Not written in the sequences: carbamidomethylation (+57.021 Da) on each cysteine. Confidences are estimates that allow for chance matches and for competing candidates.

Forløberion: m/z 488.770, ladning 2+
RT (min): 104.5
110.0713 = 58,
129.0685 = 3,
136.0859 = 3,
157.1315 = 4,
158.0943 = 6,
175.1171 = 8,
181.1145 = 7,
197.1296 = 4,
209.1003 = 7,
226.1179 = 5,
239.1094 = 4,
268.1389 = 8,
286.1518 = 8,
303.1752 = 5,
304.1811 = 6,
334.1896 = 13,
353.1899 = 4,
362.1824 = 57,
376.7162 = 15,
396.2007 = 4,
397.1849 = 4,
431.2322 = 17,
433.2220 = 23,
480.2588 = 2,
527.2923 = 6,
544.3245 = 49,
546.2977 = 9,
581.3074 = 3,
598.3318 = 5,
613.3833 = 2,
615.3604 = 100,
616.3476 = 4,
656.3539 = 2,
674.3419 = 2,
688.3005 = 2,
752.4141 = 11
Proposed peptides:
  [-17.0265]-QIHALQQR	99%
Mods: cyclisation to pyroglutamate on the N-terminus
Formula: C42H69N15O12
Calculated monoisotopic mass: 975.5250 Da
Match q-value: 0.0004
Precursor neutral mass: 975.525 Da
Stretches of unproven order: Q1-I2
Peak labels: 175.1171 (y1) | 303.1752 (y2) | 431.2322 (y3) | 544.3245 (y4) | 615.3604 (y5) | 752.4141 (y6) | 376.7162 (y6 2+) | 362.1824 (b3) | 433.2220 (b4) | 546.2977 (b5) | 158.0943 (y1-NH3) | 286.1518 (y2-NH3) | 527.2923 (y4-NH3) | 598.3318 (y5-NH3) | 656.3539 (b6-H2O) | 197.1296 (a2) | 334.1896 (a3) | 480.2588 (parent-NH3 2+) | 110.0713 (immonium H)

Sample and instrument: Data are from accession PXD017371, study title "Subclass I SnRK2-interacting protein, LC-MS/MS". The sample was prepared from Arabidopsis thaliana. Subclass I SnRK2-GFP or GFP-only expressing Arabidopsis seedlings were treated with mannitol and immunoprecipitated with anti-GFP beads to find interacting proteins. Identified by LC-MS/MS, with GFP-only plants as the control for nonspecific binders. Sample conditions: material: seedlings, GFP immunoprecipitate; extract: anti-GFP co-immunoprecipitation. Proteolysis: trypsin. Tandem mass spectra were obtained on TripleTOF 5600.